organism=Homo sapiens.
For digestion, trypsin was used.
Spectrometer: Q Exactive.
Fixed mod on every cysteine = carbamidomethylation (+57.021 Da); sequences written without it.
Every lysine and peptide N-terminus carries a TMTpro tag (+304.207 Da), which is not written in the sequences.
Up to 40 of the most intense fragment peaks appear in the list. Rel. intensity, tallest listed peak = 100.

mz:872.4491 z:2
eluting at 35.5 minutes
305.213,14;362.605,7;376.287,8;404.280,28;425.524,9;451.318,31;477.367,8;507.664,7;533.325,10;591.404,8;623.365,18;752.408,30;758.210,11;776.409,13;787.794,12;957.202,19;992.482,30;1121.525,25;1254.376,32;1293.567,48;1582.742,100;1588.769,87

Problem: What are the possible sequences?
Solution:
1. VENETDEGDK (high, 99%)

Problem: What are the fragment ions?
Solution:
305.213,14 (cleaved tag);362.605,7 (none);376.287,8 (a1);404.280,28 (b1);425.524,9 (none);451.318,31 (y1);477.367,8 (none);507.664,7 (none);533.325,10 (b2);591.404,8 (none);623.365,18 (y3);752.408,30 (y4);758.210,11 (none);776.409,13 (b4);787.794,12 (none);957.202,19 (none);992.482,30 (b6);1121.525,25 (b7);1254.376,32 (none);1293.567,48 (b9);1582.742,100 (none);1588.769,87 (none)

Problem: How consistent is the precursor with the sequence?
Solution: The computed m/z is 872.4483; the error is therefore +1.0 ppm.

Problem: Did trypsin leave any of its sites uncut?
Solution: No missed cleavages.